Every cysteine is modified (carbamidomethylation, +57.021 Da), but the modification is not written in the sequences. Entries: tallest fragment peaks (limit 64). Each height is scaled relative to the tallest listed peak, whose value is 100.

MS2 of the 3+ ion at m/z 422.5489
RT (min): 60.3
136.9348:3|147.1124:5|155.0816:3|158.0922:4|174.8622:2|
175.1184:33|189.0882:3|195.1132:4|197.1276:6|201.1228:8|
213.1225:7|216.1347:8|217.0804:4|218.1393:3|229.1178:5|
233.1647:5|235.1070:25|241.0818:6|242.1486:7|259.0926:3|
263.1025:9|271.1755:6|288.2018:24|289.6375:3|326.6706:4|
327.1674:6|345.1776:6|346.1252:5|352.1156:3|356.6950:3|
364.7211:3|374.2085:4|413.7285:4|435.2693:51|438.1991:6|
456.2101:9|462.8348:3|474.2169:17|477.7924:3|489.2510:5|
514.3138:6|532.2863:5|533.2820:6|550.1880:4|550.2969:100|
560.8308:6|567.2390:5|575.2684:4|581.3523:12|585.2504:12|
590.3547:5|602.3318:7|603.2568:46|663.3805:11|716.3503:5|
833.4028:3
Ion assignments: 175.1184 y1 +R, 288.2018 y2 +L, 435.2693 y3 +F, 218.1393 y3 2+, 550.2969 y4 +D, 663.3805 y5 +I, 216.1347 b2 +KS, 345.1776 b3 +E, 474.2169 b4 +E, 603.2568 b5 +E, 716.3503 b6 +I, 158.0922 y1-NH3, 271.1755 y2-NH3, 532.2863 y4-H2O, 327.1674 b3-H2O, 456.2101 b4-H2O, 585.2504 b5-H2O, 575.2684 a5, 189.0882 internal SE-CO, 201.1228 internal ID-CO, 217.0804 internal SE, 229.1178 internal ID, 235.1070 internal DF-CO, 241.0818 internal EE-H2O, 259.0926 internal EE, 263.1025 internal DF, 346.1252 internal SEE
Shortlist:
1. KSEEEIDFLR (99%)
Modified residues: none
Elemental formula: C55H88N14O20
Bond coverage: 8 of 9
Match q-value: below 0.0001
Organism: Cricetulus griseus
Order taken from the database: K1-S2

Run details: The analysed material came from Cricetulus griseus. Conditions of this sample: strain: CHO-K1 (monoclonal antibody producing); material: cells; medium: SFM-II; treatment: 37 °C (no shift). The proteins were cleaved with trypsin. Measured on Orbitrap Eclipse (HCD).